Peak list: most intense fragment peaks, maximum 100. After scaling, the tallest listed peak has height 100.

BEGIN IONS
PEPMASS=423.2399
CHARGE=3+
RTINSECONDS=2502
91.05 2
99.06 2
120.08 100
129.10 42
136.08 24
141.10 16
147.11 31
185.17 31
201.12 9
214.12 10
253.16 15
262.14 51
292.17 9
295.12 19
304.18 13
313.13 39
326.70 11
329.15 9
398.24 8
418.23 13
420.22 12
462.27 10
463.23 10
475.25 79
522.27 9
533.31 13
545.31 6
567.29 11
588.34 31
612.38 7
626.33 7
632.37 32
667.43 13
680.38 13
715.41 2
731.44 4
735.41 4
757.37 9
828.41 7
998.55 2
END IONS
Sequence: YKQIFLGGVDK - 0.99
Chemical formula: C60H94N14O16 | Monoisotopic mass: 1266.6972 Da | Precursor error: +0.5 ppm | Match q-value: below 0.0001 | Precursor neutral mass: 1266.698 Da
Assigned peaks: 120.08 is Imm-F, 129.10 is y1-H2O, 136.08 is Imm-Y, 147.11 is y1, 214.12 is int. GGV, 262.14 is y2, 292.17 is b2, 329.15 is int. GGVD, 418.23 is y4, 420.22 is b3, 475.25 is y5, 533.31 is b4, 588.34 is y6, 680.38 is b5, 735.41 is y7

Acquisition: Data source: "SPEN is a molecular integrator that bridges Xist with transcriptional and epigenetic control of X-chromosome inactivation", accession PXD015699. Sample origin: Mus musculus. Sample conditions: material: nuclear extract; extract: GFP-trap immunoprecipitate. Digestion protease: trypsin. Data were collected with HCD fragmentation on Q Exactive HF-X.